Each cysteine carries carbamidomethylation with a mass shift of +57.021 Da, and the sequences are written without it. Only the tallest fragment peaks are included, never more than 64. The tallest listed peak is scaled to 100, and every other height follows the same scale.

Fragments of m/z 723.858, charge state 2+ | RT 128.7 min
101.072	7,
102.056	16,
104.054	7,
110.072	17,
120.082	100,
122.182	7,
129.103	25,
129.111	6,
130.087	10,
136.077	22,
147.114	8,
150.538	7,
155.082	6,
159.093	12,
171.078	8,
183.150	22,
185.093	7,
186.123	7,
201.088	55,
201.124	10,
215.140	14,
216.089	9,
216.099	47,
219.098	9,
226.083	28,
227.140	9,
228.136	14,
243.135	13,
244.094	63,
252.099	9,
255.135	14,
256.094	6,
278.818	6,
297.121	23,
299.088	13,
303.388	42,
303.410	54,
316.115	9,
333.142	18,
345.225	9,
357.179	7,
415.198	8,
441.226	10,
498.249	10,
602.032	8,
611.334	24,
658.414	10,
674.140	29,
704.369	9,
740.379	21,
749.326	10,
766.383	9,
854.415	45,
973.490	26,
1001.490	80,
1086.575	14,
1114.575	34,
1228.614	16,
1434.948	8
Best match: GVFHGLENFINEA
Conf.: firm, 99%
Runners-up: none found
Mods: none
Formula: C66H95N17O20
Calculated monoisotopic mass: 1445.6939 Da
Cleavages seen: 8 of 12
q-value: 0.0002
Protein's organism: Drosophila melanogaster
Termini: one end was not made by the enzyme
Matched peaks:
* 120.082 = F immonium
* 1001.490 = b9
* 244.094 = int. EN
* 201.088 = y2-H2O
* 216.099 = int. EN-CO
* 854.415 = b8
* 1114.575 = b10
* 226.083 = int. EN-H2O
* 973.490 = a9
* 129.103 = a2
* 611.334 = b6
* 740.379 = b7
* 333.142 = y3
* 110.072 = H immonium
* 102.056 = E immonium
* 1228.614 = b11
* 228.136 = int. IN
* 215.140 = int. LE-CO
* 1086.575 = a10
* 243.135 = int. LE
* 441.226 = b4
* 498.249 = b5
* 316.115 = y3-NH3
* 219.098 = y2
* 357.179 = int. LEN

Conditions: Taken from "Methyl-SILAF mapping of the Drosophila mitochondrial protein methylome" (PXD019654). Organism of origin: Drosophila melanogaster. enzyme=trypsin. Fragmentation used: HCD.